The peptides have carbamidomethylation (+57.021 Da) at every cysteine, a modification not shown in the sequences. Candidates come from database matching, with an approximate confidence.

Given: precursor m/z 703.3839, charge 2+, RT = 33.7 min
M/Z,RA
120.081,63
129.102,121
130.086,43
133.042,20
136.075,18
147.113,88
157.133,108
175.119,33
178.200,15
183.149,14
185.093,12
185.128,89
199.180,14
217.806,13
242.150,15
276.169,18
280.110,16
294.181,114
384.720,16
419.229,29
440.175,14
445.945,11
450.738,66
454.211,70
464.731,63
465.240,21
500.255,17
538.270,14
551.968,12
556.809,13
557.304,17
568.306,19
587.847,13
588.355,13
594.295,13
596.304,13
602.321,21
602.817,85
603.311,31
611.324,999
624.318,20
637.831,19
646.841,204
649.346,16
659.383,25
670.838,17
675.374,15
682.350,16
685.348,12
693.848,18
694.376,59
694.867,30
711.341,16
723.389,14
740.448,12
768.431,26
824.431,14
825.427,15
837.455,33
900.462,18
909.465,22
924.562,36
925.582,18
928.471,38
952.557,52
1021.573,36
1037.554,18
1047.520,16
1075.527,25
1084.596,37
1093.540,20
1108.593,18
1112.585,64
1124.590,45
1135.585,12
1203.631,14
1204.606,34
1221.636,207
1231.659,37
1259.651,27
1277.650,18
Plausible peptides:
1. LAPSGRISGLCFK	99%
Modified residues: only the fixed ones; Molecular formula: C62H104N18O17S; Precursor error: -1.1 ppm; Intensity explained: 71%; Cleavages seen: 10 of 12; Order not fixed by the main ion series: G5-R6, G9-L10
Matched peaks:
120.08 imm F
129.10 y1-18
130.09 y1-17
133.04 imm C(cam)
147.11 y1
157.13 a2
185.09 internal PS
185.13 b2
276.17 y2-18
294.18 y2
454.21 y3
602.32 y11-18^2+
611.32 y11^2+
624.32 y5
637.83 y12-18^2+
646.84 y12^2+
694.38 precursor-18^2+
694.87 precursor-17^2+
711.34 y6
824.43 y7
924.56 a10
952.56 b10
1037.55 y9
1084.60 a11
1112.59 b11
1124.59 y10
1203.63 y11-18
1204.61 y11-17
1221.64 y11
1231.66 a12
1259.65 b12

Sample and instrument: Conditions of this sample: run type: standard. How were the ions fragmented? By HCD. Source: synthetic peptides.